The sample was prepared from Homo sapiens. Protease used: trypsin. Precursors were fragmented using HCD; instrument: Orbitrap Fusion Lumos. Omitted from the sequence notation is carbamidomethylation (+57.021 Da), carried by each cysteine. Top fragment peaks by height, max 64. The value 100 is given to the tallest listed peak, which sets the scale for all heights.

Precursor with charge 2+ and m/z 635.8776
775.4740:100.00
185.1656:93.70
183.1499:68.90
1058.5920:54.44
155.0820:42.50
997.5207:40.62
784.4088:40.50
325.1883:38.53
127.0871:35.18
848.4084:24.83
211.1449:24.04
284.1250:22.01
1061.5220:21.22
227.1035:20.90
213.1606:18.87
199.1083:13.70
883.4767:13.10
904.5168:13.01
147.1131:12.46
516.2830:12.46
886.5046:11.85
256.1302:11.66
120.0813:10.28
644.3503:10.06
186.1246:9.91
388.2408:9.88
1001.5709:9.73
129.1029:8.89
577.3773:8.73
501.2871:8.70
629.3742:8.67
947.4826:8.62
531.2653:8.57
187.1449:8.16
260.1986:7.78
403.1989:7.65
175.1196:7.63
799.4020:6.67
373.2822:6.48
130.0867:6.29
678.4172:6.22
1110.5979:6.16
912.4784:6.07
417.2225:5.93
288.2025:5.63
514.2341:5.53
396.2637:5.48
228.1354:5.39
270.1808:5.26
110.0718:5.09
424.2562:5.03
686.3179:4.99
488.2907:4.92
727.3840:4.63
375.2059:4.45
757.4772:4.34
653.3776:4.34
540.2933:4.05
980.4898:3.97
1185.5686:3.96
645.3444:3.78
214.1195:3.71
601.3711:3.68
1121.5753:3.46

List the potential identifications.
1. VIGPEPTGFLLK, 99%

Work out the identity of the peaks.
775.4740 [y7] | 185.1656 [a2] | 1058.5920 [y10] | 284.1250 [internal GPE] | 213.1606 [b2] | 904.5168 [y8] | 147.1131 [y1] | 516.2830 [internal PTGFL] | 886.5046 [y8-H2O] | 256.1302 [internal PTG] | 120.0813 [immonium F] | 388.2408 [y7++] | 1001.5709 [y9] | 129.1029 [y1-H2O] | 577.3773 [y5] | 501.2871 [y9++] | 260.1986 [y2] | 403.1989 [internal PTGF] | 373.2822 [y3] | 130.0867 [y1-NH3] | 678.4172 [y6] | 270.1808 [b3]

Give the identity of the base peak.
m/z 775.4740 = y7; the last 7 residues (PTGFLLK), charge 1+.

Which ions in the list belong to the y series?
y1, y2, y3, y5, y6, y7, y8, y9 and y10.

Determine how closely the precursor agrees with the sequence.
Using the theoretical m/z of 635.8739, one obtains an error of +5.8 ppm.